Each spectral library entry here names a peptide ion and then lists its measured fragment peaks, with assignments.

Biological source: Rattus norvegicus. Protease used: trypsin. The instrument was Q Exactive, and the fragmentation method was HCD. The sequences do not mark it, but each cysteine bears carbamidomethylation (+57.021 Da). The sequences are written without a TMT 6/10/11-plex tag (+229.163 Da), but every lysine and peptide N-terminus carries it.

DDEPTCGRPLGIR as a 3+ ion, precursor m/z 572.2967
> 102.055 ... 7.0 "imm E"
> 110.071 ... 3.5
> 112.087 ... 14.7 "imm R-NH3"
> 113.071 ... 3.0
> 115.087 ... 11.6
> 116.017 ... 3.1
> 116.071 ... 12.6
> 133.043 ... 22.3 "imm C(cam)"
> 143.118 ... 4.4 "int LG-CO"
> 157.108 ... 3.3 "y1-H2O"
> 158.092 ... 17.5 "y1-NH3"
> 171.113 ... 7.8 "int LG"
> 172.108 ... 3.4
> 175.111 ... 1.8
> 175.119 ... 82.7 "y1"
> 181.097 ... 3.9 "int PT-H2O"
> 183.149 ... 6.5 "int PL-CO"
> 197.103 ... 4.0
> 199.107 ... 4.6 "int PT"
> 211.144 ... 5.0 "int PL"
> 218.059 ... 4.9 "int CG"
> 230.170 ... 19.2 "whole tag"
> 231.061 ... 3.1
> 245.077 ... 2.9 "int DE"
> 247.197 ... 2.6
> 248.181 ... 3.1
> 268.165 ... 7.4 "int PLG"
> 273.212 ... 4.5
> 278.184 ... 5.9 "y5^2"
> 328.198 ... 4.4 "y3-NH3"
> 345.197 ... 16.2 "b1"
> 345.223 ... 9.3 "y3"
> 347.721 ... 2.8 "y6-NH3^2"
> 353.255 ... 4.4
> 357.134 ... 6.1
> 371.184 ... 9.9
> 376.276 ... 3.2
> 381.249 ... 3.4 "int PLGI"
> 384.745 ... 6.9 "y7^2"
> 385.182 ... 3.2
> 388.239 ... 6.7
> 394.187 ... 3.7
> 419.691 ... 1.7
> 441.281 ... 1.7 "y4-NH3"
> 458.308 ... 7.2 "y4"
> 460.224 ... 78.8 "b2"
> 464.760 ... 3.5 "y8^2"
> 495.328 ... 1.7
> 538.335 ... 9.5 "y5-NH3"
> 541.799 ... 5.4
> 541.959 ... 7.2
> 551.627 ... 3.5
> 552.615 ... 2.9
> 554.806 ... 4.2 "y10-H2O^2"
> 555.298 ... 11.3 "y10-NH3^2"
> 555.361 ... 74.5 "y5"
> 557.622 ... 8.3
> 561.271 ... 22.0 "a3"
> 563.811 ... 70.1 "y10^2"
> 566.291 ... 6.7 "precursor-H2O^3"
> 566.766 ... 9.0
> 580.764 ... 19.8 "b8^2"
> 582.827 ... 3.3
> 588.263 ... 3.3
> 589.266 ... 100.0 "b3"
> 619.327 ... 11.7 "y11-H2O^2"
> 628.332 ... 45.5 "y11^2"
> 641.320 ... 3.2
> 671.833 ... 9.1
> 677.335 ... 2.8 "y12-NH3^2"
> 685.844 ... 25.1
> 694.435 ... 4.5 "y6-NH3"
> 700.345 ... 10.1
> 705.335 ... 4.0 "b11-H2O^2"
> 714.342 ... 36.2 "b11^2"
> 726.462 ... 1.7
> 743.345 ... 5.3
> 751.456 ... 27.1 "y7-NH3"
> 756.886 ... 30.6
> 759.373 ... 5.3 "a5"
> 769.358 ... 10.4 "b5-H2O"
> 770.881 ... 7.3 "b12^2"
> 771.870 ... 6.3
> 779.379 ... 11.7
> 779.880 ... 18.5
> 780.381 ... 25.3
> 780.882 ... 29.4
> 787.366 ... 14.1 "b5"
> 839.421 ... 1.8
> 868.481 ... 5.3
> 911.486 ... 30.3 "y8-NH3"
> 919.405 ... 1.7
> 924.504 ... 4.6
> 970.523 ... 3.1
> 1004.416 ... 3.3 "b7"
> 1012.534 ... 16.2 "y9-NH3"
> 1021.445 ... 7.1
> 1053.540 ... 3.3
> 1109.586 ... 13.0 "y10-NH3"
> 1143.493 ... 5.6 "b8-NH3"
Est. probability: 0.99

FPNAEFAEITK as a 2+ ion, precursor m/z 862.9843
> 120.081 ... 1.9 "imm F"
> 173.149 ... 5.8
> 175.156 ... 3.0
> 176.159 ... 3.5
> 178.227 ... 19.1
> 178.236 ... 1.6
> 184.108 ... 1.9 "int PN-CO"
> 186.087 ... 1.1 "int NA"
> 186.152 ... 3.2
> 188.159 ... 4.4
> 201.086 ... 1.9 "int AE"
> 212.103 ... 10.5 "int PN"
> 229.166 ... 3.7
> 230.170 ... 100.0 "whole tag"
> 283.140 ... 10.2 "int PNA"
> 315.128 ... 2.1 "int NAE"
> 348.155 ... 3.1 "int AEF"
> 348.239 ... 2.0
> 349.243 ... 35.6 "a1"
> 367.162 ... 1.2
> 376.234 ... 1.7
> 376.275 ... 17.6 "y1"
> 377.238 ... 47.1 "b1"
> 384.187 ... 3.0
> 395.155 ... 2.8
> 412.182 ... 10.9 "int PNAE"
> 474.291 ... 2.0 "b2"
> 477.322 ... 24.4 "y2"
> 531.255 ... 2.0
> 542.225 ... 1.1
> 559.250 ... 4.4 "int PNAEF"
> 560.338 ... 3.2 "a3"
> 588.331 ... 7.5 "b3"
> 590.406 ... 17.2 "y3"
> 602.290 ... 1.1
> 612.272 ... 1.0
> 613.259 ... 1.9
> 630.288 ... 3.4 "int PNAEFA"
> 631.375 ... 5.3 "a4"
> 659.370 ... 6.2 "b4"
> 701.438 ... 2.8 "y4-H2O"
> 719.448 ... 14.8 "y4"
> 742.301 ... 2.8
> 759.330 ... 6.2
> 760.414 ... 5.0 "a5"
> 788.412 ... 14.5 "b5"
> 790.485 ... 16.2 "y5"
> 854.470 ... 2.6 "precursor-NH3^2"
> 872.414 ... 2.1
> 907.489 ... 4.2 "a6"
> 935.481 ... 7.7 "b6"
> 937.553 ... 15.3 "y6"
> 978.519 ... 2.2 "a7"
> 1006.522 ... 7.5 "b7"
> 1066.599 ... 7.4 "y7"
> 1107.567 ... 3.4 "a8"
> 1135.560 ... 14.6 "b8"
> 1137.635 ... 7.4 "y8"
> 1194.612 ... 1.9
> 1248.649 ... 5.5 "b9"
> 1251.676 ... 3.5 "y9"
> 1262.642 ... 2.8
> 1330.718 ... 2.7 "y10-H2O"
> 1331.695 ... 1.2
> 1348.729 ... 25.3 "y10"
> 1349.700 ... 1.2 "b10"
> 1495.784 ... 3.9
> 1566.836 ... 2.4
> 1567.825 ... 3.4
> 1569.841 ... 4.7
Est. probability: 0.99